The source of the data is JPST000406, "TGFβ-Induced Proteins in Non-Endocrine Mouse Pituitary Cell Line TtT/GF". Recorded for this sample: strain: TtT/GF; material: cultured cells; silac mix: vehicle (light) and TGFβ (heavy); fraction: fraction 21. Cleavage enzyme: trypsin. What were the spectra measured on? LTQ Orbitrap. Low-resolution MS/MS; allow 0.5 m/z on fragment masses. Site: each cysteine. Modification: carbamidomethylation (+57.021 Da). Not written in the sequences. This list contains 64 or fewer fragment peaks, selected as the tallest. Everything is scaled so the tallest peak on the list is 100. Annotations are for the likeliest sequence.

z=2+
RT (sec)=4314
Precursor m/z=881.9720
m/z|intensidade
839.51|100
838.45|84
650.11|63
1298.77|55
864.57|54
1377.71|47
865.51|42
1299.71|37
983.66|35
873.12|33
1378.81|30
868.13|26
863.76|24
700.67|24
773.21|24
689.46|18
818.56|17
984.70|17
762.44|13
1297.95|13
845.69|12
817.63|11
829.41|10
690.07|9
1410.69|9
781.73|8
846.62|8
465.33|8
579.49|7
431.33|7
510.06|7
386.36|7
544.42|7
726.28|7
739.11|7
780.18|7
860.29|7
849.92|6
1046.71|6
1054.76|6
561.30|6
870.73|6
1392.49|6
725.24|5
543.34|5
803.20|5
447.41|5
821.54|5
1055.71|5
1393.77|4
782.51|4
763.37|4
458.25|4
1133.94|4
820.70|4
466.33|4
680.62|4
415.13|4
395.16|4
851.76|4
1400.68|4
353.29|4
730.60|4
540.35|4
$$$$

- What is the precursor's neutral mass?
  1761.929 Da, obtained as 2 × (m/z − 1.00728).

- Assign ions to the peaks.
  353.29 [y3+]; 447.41 [b4-H2O+]; 465.33 [b4+]; 544.42 [b5-H2O+]; 579.49 [y5+]; 650.11 [y12++]; 700.67 [y13++]; 762.44 [b7-H2O+]; 763.37 [b7-H2O+ isotope]; 773.21 [y14-H2O++]; 829.41 [y7+]; 873.12 [parent-H2O++]; 983.66 [y9+]; 984.70 [y9+ isotope]; 1054.76 [y10+]; 1055.71 [y10+ isotope]; 1298.77 [y12+]; 1299.71 [y12+ isotope]; 1410.69 [b13+]

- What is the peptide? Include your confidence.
  VTYTPM(+15.99)APGSYLISIK(+6.02) (0.99)

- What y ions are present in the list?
  y3, y5, y7, y9, y10, y12 and y13.

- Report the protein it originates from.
  Filamin-A (Flna, Q8BTM8), residues 2485 to 2500.

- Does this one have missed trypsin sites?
  None were missed.